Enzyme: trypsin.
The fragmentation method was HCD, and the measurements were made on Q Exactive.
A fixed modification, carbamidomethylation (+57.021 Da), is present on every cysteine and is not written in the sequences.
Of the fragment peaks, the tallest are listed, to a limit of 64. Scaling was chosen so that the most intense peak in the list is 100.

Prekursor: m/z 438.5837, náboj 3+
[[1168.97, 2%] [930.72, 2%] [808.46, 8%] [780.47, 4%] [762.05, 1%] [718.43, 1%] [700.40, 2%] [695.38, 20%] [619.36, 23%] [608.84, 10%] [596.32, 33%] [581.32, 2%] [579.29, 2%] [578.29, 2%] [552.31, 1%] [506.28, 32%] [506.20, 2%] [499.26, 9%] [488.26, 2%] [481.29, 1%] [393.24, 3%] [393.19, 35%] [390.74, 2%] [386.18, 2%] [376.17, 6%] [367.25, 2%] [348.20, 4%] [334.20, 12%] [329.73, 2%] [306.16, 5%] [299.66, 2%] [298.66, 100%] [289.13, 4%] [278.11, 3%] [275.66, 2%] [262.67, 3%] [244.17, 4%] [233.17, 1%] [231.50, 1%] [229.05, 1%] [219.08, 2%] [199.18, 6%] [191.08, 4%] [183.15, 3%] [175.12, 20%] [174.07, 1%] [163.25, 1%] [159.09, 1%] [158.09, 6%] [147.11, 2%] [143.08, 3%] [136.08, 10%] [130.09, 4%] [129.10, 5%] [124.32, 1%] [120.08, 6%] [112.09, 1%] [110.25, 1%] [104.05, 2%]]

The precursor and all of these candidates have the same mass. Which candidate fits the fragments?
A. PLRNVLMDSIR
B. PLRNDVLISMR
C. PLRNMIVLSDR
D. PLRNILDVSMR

B, namely PLRNDVLISMR. Matching b and y ions: 5 for A, 14 for B, 5 for C and 7 for D.

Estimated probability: 99%
Fragment annotation: y1 (175.12); y2 (306.16); y3 (393.19); y4 (506.28); y5 (619.36); y6 (718.43); y10++ (608.84); b3 (367.25); b4 (481.29); b5 (596.32); b5++ (298.66); b6 (695.38); b6++ (348.20); b7 (808.46); y1-NH3 (158.09); y2-NH3 (289.13); y3-NH3 (376.17); y4-H2O (488.26); b5-NH3 (579.29); a2 (183.15); int SM-CO (191.08); int SM (219.08); int RND (386.18); int LRND (499.26); M immonium (104.05); R-NH3 immonium (112.09)